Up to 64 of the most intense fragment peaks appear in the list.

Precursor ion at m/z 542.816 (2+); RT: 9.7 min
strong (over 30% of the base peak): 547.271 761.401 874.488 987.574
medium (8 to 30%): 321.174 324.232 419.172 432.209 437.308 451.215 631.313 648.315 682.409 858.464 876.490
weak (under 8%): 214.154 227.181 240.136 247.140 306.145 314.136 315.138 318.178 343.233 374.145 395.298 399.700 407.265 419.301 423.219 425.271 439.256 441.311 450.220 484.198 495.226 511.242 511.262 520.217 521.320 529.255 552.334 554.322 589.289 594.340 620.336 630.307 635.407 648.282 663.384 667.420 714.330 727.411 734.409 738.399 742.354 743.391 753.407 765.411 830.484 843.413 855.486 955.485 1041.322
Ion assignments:
y5 547.271
y8 874.488
y7 761.401
y9 987.574
y6 648.315
b3 324.232
y3 321.174
b4 437.308
y4-H2O 432.209
y6-H2O 630.307
y5-H2O 529.255
b6 635.407
y4 450.220
y7-H2O 743.391
b4-H2O 419.301
int PES 314.136
int LLTP 425.271
Assignment: PLLLTPESSK (99%)
Mods: none | Calculated mass: 1083.6176 Da | Share of listed intensity explained: 58% | Precursor neutral mass: 1083.617 Da | Order not fixed by the main ion series: S8-K10

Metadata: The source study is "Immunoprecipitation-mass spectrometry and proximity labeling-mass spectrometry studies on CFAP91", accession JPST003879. Origin (species): Mus musculus. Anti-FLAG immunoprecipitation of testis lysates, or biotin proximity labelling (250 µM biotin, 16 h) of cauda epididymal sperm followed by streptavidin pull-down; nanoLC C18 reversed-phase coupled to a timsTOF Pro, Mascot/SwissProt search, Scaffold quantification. The sample: method: nanoLC-MS/MS, timsTOF Pro. The protein sample was treated with trypsin for digestion.